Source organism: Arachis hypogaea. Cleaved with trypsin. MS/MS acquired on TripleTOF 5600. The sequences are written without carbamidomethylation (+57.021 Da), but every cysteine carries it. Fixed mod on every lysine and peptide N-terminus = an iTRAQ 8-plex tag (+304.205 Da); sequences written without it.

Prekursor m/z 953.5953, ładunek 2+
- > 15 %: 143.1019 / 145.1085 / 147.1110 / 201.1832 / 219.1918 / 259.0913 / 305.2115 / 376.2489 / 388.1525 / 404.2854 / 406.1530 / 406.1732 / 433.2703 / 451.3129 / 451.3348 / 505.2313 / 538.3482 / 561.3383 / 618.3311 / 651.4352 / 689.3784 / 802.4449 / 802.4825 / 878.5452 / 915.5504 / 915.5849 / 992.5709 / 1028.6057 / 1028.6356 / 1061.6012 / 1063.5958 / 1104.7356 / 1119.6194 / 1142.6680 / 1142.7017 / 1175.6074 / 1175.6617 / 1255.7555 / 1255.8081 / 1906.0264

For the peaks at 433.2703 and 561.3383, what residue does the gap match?
The step is 128.0680; glutamine (Q) has residue mass 128.0586 and matches it.

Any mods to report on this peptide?
Negative.

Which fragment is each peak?
451.3129 [y1], 538.3482 [y2], 651.4352 [y3], 878.5452 [y5], 1104.7356 [y7], 376.2489 [b1], 433.2703 [b2], 561.3383 [b3], 689.3784 [b5], 802.4825 [b6], 915.5504 [b7], 1028.6356 [b8], 1142.6680 [b9], 1255.7555 [b10], 305.2115 [tag ion]

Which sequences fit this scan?
AGQGALLLNILSK
Probability correct: 99%

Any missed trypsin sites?
No missed cleavages.

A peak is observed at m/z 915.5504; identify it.
It is b7 at m/z 915.5504: the first 7 residues (AGQGALL), charge 1+.

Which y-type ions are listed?
y1, y2, y3, y5 and y7.

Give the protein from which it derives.
Dynamin-related protein 3A (Ahy_B10g101201, A0A444WZ08), residues 344 to 356; it is shared, with other genes numbering 3.